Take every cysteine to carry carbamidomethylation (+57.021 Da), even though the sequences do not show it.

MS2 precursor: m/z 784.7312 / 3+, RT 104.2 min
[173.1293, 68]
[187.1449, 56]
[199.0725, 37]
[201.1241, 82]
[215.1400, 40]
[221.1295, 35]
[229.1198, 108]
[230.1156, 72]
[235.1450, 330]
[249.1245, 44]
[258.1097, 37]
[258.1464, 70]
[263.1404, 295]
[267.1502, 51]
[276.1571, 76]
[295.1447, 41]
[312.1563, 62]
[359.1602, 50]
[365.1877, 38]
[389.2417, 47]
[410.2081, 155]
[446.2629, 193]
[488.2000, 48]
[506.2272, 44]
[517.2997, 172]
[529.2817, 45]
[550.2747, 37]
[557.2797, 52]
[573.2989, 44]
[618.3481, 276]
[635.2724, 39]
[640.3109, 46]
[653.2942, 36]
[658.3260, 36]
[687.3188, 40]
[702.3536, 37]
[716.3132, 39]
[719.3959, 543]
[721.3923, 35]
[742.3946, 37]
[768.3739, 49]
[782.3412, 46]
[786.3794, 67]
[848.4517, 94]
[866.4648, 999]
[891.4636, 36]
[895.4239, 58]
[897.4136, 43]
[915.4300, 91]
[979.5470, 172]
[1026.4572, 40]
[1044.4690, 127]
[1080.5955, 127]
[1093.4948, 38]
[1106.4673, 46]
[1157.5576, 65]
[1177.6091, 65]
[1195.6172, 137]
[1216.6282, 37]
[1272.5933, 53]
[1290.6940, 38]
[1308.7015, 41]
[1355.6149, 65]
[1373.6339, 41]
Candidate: VYFFTQEELDTLFTTAGLEK [99%]
Calculated monoisotopic mass: 2351.1573 Da
Precursor error: +6.1 ppm
Order not fixed by the main ion series: V1-Y2, E19-K20
Ions assigned: {"866.4648": "y8", "719.3959": "y7", "235.1450": "a2", "263.1404": "b2", "618.3481": "y6", "446.2629": "y4", "517.2997": "y5", "979.5470": "y9", "410.2081": "b3", "1195.6172": "y11", "1044.4690": "b8", "1080.5955": "y10", "229.1198": "int(LD)", "848.4517": "y8-18", "915.4300": "b7", "201.1241": "int(LD-28)", "276.1571": "y2", "230.1156": "int(TQ)", "258.1464": "y2-18", "786.3794": "b6", "1355.6149": "b11-18", "1177.6091": "y11-18", "1157.5576": "b9", "187.1449": "int(TL-28)", "1272.5933": "b10", "557.2797": "b4", "267.1502": "int(FF-28)", "359.1602": "int(TQE)", "768.3739": "b6-18", "488.2000": "int(TQEE)", "389.2417": "y3", "640.3109": "b5-18", "529.2817": "a4", "249.1245": "int(FT)", "506.2272": "int(FTQE)", "897.4136": "b7-18", "295.1447": "int(FF)", "1308.7015": "y12", "1373.6339": "b11", "215.1400": "int(TL)", "1026.4572": "b8-18", "1290.6940": "y12-18", "258.1097": "int(QE)", "658.3260": "b5", "221.1295": "int(FT-28)"}

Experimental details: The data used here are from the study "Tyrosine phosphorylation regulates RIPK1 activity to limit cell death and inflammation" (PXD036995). Species: Homo sapiens. Conditions of this sample: strain: HEK293T; material: cells; genotype: overexpression of Flag-tagged human RIPK1; treatment: anti-Flag pull-down of Flag-RIPK1; extract: anti-Flag immunoprecipitate, in-gel tryptic digest. The digesting enzyme was trypsin. Which instrument and fragmentation? Orbitrap Fusion and HCD.